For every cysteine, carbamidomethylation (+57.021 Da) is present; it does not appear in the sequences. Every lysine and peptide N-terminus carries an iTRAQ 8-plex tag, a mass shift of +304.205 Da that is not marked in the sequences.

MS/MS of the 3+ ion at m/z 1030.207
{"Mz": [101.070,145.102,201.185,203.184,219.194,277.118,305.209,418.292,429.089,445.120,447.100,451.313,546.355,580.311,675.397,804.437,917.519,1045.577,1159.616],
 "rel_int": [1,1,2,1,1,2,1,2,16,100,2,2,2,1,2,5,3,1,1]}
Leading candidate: LQEEIQNITAAFEEQTSCLQK - 90%
Elemental formula: C119[13C]14H218N34[15N]2O45S; Explained intensity: 14%; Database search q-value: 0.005; Protein match: GRIP and coiled-coil domain-containing protein 2 (Gcc2, D3ZZL9); Position in protein: 182-202; Order not shown by the fragments: I8-Q20
What each peak is: [(804.44, "b4"), (917.52, "b5"), (418.29, "b1"), (451.31, "y1"), (546.36, "b2"), (675.40, "b3"), (1159.62, "b7"), (1045.58, "b6"), (101.07, "imm Q"), (305.21, "whole tag")]

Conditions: The sample is from Rattus rattus. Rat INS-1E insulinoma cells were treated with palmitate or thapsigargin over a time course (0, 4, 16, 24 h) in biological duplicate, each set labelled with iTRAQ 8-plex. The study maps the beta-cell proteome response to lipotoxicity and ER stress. Recorded for this sample: material: INS-1E insulinoma cells; strain: INS-1E. The protease used was trypsin. Spectra from LTQ Orbitrap Velos, fragmentation method HCD.